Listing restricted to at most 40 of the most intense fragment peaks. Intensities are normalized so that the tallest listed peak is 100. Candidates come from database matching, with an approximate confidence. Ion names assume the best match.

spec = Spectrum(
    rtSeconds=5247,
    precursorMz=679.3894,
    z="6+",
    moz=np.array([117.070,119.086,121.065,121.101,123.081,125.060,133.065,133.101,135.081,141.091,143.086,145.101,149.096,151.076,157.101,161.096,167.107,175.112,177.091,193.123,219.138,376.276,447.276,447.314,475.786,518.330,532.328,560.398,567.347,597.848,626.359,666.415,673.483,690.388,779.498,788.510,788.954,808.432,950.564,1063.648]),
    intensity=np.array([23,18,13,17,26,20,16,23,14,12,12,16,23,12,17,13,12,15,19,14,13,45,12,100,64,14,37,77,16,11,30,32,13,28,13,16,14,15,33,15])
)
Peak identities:
| m/z | ion |
|---|---|
| 447.31 | y_2 |
| 560.40 | y_3 |
| 475.79 | b_8^2+ |
| 376.28 | y_1 |
| 532.33 | b_9^2+ |
| 950.56 | b_8 |
| 666.42 | b_4 |
| 626.36 | b_11^2+ |
| 690.39 | b_13^2+ |
| 788.51 | y_5 |
| 567.35 | b_3 |
| 1063.65 | b_9 |
| 673.48 | y_4 |
| 779.50 | b_5 |
| 447.28 | b_7^2+ |
| 597.85 | b_10^2+ |
First choice: [TMT6plex]-HVTVIGGGLMGAGIAQVAAATGHTVVLVDQTEDILAK[TMT6plex]
ID confidence: highly likely, 90%
Next best: -
Modifications: a TMT 6/10/11-plex tag on the N-terminus and a TMT 6/10/11-plex tag on K37 | Formula: C174[13C]8H306N46[15N]2O54S | Precursor mass error: +7.9 ppm | Matched intensity: 58% | Backbone bonds with an ion: 14 of 36 | Organism: Mus musculus | Neutral mass: 4070.293 Da

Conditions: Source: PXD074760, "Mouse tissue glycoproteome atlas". Organism(s): Mus musculus. Sample details: strain: C57BL/6N; material: small intestine; extract: glycopeptide enriched (ZIC-HILIC); sex: 5 male and 5 female mice plus pooled reference in one TMT set. The protein sample was treated with trypsin for digestion. Fragment spectra were generated by HCD and measured on Orbitrap Exploris 240.